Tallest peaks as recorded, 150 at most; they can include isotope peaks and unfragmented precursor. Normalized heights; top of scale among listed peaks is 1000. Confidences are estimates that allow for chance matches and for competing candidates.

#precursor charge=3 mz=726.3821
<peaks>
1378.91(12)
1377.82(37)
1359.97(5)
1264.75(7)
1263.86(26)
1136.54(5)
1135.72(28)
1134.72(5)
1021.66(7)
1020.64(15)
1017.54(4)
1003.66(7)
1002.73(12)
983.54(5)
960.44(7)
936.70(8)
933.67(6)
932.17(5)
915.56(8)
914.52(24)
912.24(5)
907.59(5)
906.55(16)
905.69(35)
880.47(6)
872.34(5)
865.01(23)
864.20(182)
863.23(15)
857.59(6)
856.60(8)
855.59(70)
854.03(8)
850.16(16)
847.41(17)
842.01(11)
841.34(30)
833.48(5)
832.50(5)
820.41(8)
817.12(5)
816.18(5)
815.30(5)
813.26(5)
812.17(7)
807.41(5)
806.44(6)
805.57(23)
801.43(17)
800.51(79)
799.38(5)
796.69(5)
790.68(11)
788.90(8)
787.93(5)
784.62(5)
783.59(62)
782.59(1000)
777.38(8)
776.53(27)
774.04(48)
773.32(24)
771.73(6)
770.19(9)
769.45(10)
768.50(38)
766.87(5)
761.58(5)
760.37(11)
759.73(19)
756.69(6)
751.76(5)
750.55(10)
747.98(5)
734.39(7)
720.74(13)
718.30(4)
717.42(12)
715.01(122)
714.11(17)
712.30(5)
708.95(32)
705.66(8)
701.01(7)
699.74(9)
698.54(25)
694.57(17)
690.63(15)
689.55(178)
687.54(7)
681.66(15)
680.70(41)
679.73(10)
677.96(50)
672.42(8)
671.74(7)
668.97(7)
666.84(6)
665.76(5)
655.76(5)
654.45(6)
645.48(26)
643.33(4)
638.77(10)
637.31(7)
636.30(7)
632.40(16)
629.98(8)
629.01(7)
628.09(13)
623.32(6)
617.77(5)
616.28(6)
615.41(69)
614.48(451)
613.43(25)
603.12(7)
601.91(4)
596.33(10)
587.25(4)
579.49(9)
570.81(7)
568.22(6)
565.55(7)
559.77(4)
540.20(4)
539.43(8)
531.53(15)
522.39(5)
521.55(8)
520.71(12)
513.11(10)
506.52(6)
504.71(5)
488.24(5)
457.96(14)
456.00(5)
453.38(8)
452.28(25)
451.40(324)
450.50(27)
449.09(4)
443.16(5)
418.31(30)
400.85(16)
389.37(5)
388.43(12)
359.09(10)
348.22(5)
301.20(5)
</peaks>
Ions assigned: 418.31 b1; 451.40 y1; 452.28 y1 M+1; 614.48 y2; 615.41 y2 M+1; 645.48 b3; 689.55 b9++; 776.53 b4; 777.38 b4 M+1; 782.59 b10++; 800.51 y3; 801.43 y3 M+1; 864.20 b11++; 905.69 b5; 906.55 b5 M+1; 914.52 y4; 915.56 y4 M+1; 1135.72 b7; 1136.54 b7 M+1; 1263.86 b8; 1264.75 b8 M+1; 1377.82 b9; 1378.91 b9 M+1
Rank 1: [+304.2071]-ILNMEDDQNWYK[+304.2071] - 99%
Theoretical neutral mass: 2176.1120 Da
Share of listed intensity explained: 63%
Bonds covered: 9 of 11
Order not shown by the fragments: L2-N3

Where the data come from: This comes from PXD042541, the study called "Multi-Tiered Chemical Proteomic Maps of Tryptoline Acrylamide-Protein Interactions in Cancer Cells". Sample from Homo sapiens. Human cancer cells treated with alkynylated stereoprobes; labelled proteins enriched and analysed by multiplexed chemoproteomic LC-MS/MS on Orbitrap Fusion/Eclipse. Conditions of this sample: strain: Ramos; material: cells. The enzyme used for digestion was trypsin. The data were collected using CID fragmentation. Expect fragment mass errors of up to 0.5 m/z.